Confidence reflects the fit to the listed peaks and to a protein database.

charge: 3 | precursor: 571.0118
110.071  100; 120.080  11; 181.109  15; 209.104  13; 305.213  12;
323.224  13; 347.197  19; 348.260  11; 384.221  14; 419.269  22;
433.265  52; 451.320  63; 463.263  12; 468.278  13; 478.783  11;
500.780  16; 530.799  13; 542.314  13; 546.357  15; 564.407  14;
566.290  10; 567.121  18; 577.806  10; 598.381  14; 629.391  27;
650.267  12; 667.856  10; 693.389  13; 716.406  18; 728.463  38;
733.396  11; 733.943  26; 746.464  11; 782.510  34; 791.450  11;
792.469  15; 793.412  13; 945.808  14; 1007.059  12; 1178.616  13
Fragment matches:
110.07 → H immonium
451.32 → y1+
433.27 → b1+
728.46 → b4-CH4SO+
782.51 → y4+
629.39 → b3-CH4SO+
500.78 → b6++
181.11 → HA-CO internal
792.47 → b4+
546.36 → b2+
564.41 → y2+
209.10 → HA internal
693.39 → b3+
305.21 → intact tag
120.08 → F immonium
Shortlist: {"[+304.2071]-QLM[+15.9949]VHAFIK[+304.2071]": 0.99}
Monoisotopic mass: 1710.0148 Da | Matched intensity: 56% | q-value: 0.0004 | Source protein: Dual specificity mitogen-activated protein kinase kinase 1 (MAP2K1, Q02750) | Protein positions: 354-362 | Measured neutral mass: 1710.014 Da | Residues whose order the peaks leave open: none

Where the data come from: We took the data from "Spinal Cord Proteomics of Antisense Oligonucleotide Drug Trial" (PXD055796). organism=Homo sapiens. The sample: run type: fraction series; material: spinal cord tissue; extract: high-pH reversed-phase peptide fraction; fraction: 28. The proteins underwent trypsin digestion. Recorded with HCD fragmentation (instrument: Orbitrap Astral).